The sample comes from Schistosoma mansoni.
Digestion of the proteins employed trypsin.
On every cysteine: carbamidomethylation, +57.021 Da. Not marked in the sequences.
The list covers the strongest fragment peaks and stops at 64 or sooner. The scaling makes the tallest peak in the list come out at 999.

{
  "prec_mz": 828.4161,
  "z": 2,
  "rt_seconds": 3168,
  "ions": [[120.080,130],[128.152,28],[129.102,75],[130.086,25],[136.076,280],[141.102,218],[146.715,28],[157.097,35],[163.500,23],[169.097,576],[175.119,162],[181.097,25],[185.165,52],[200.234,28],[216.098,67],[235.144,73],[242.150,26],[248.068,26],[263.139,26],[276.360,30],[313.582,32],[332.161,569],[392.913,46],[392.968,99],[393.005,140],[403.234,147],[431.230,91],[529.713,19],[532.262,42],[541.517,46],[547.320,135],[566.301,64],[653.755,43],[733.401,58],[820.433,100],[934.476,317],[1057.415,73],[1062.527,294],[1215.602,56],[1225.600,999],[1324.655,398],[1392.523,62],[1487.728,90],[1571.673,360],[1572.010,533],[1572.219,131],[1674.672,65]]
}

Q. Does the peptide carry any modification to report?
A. Negative.

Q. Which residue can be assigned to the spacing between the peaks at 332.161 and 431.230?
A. A gap of 99.069 fits valine (V), residue mass 99.068.

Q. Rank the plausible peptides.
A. PAYVYQNSWGLTTR
P(correct): 99%

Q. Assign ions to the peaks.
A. 1225.600 y10 | 169.097 b2 | 332.161 b3 | 1324.655 y11 | 934.476 y8 | 1062.527 y9 | 136.076 imm. Y | 141.102 a2 | 175.119 y1 | 403.234 a4 | 547.320 y5 | 820.433 y7 | 431.230 b4 | 1487.728 y12 | 235.144 int. YV-CO | 733.401 y6 | 263.139 int. YV

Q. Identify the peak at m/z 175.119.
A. The peak at m/z 175.119 is the ion y1, which here means the last residue (R), charge 1+.

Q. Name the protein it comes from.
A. Proline--tRNA ligase (A0A3Q0KMZ1), residues 1087 to 1100.

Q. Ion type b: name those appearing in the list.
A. b2, b3 and b4.